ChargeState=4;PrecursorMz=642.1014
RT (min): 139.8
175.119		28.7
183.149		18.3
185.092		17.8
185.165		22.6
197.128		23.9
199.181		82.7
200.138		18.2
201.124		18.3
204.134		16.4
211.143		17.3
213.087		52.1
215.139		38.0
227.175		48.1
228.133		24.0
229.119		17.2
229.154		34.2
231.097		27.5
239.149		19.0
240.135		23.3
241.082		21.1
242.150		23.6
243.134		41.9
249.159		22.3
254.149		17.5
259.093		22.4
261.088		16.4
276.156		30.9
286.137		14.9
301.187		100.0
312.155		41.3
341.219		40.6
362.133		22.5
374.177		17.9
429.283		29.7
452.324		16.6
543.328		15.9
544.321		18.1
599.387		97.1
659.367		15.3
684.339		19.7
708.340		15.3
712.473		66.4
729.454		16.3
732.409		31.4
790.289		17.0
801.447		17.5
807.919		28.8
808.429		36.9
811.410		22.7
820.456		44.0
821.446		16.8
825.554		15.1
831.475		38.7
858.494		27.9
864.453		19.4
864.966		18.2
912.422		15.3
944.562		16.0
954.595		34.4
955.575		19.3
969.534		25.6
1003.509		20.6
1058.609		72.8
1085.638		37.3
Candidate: EEIQKPLLN(deam)GDEIMEILGIKPGK
ID confidence: 95%
Elemental formula: C114H193N27O37S; Precursor error: -0.3 ppm; Share of listed intensity explained: 38%; Backbone bonds with an ion: 13 of 22; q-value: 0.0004; Residues the ladder does not order: I3-K5, P6-L7, N9-E12, G18-I19, G22-K23
Assigned peaks: y2 204.134, a2 231.097, b2-H2O 241.082, b2 259.093, LN(deam)G internal 286.137, y3 301.187, EIM internal 374.177, y4 429.283, KPLL internal 452.324, y10^2 543.328, y6 599.387, b12^2 684.339, y7 712.473, y15^2 807.919, b7-H2O 820.456, b7-NH3 821.446, y8 825.554, y16^2 864.453, y9 954.595, y18^2 969.534, b18-H2O^2 1003.509, y10 1085.638

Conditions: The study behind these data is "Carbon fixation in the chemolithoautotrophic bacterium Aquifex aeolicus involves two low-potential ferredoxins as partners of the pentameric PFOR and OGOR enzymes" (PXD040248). Source species: Aquifex aeolicus. Recorded for this sample: strain: VF5; material: cells; medium: SME mineral medium with thiosulfate under H2/CO2; time: late exponential phase; extract: total protein extract (5% SDS), S-Trap digestion. Enzyme used for proteolysis: trypsin. Which instrument and fragmentation? Q Exactive and HCD.